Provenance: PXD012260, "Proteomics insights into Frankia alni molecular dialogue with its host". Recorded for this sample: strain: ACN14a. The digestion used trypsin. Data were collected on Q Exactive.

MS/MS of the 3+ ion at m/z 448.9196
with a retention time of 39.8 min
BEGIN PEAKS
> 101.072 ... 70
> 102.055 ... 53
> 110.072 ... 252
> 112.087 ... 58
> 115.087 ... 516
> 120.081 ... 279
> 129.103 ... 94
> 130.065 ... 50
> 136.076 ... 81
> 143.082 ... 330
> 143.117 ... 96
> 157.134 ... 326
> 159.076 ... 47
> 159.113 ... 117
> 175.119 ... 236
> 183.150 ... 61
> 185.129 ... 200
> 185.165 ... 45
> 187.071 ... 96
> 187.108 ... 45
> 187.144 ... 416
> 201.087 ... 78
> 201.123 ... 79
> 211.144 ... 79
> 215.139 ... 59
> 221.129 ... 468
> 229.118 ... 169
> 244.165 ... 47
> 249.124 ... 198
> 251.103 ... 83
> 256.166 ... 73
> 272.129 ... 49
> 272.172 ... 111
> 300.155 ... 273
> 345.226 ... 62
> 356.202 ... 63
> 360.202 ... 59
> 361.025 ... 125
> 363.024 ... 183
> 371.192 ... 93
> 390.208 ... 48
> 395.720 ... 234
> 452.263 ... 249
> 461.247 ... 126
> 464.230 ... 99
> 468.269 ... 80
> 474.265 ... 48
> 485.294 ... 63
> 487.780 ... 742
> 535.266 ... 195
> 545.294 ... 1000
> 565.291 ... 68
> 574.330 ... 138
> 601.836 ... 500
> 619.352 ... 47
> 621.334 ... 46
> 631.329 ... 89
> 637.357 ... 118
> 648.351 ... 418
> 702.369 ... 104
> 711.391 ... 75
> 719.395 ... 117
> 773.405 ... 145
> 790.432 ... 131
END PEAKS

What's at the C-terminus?
Arginine, written R.

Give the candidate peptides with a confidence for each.
AALDALAAYGRPR - firm

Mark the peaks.
m/z 112.087: imm(R-NH3)
m/z 115.087: a2
m/z 136.076: imm(Y)
m/z 143.082: b2
m/z 157.134: AL-CO internal
m/z 159.076: DA-CO internal
m/z 175.119: y1
m/z 185.129: AL internal
m/z 187.071: DA internal
m/z 201.123: LD-CO internal
m/z 229.118: LD internal
m/z 256.166: b3
m/z 272.172: y2
m/z 300.155: ALD internal
m/z 360.202: y6^2
m/z 371.192: b4
m/z 395.720: y7^2
m/z 452.263: y8^2
m/z 468.269: y4-NH3
m/z 485.294: y4
m/z 487.780: y9^2
m/z 545.294: y10^2
m/z 601.836: y11^2
m/z 631.329: y5-NH3
m/z 637.357: y12^2
m/z 702.369: y6-NH3
m/z 719.395: y6
m/z 773.405: y7-NH3
m/z 790.432: y7

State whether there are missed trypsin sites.
No missed cleavages.

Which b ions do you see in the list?
b2, b3 and b4.

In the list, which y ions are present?
y1, y2, y4, y6, y7, y8, y9, y10, y11 and y12.

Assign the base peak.
The ion y10^2 accounts for m/z 545.294: the last 10 residues (DALAAYGRPR), charge 2+.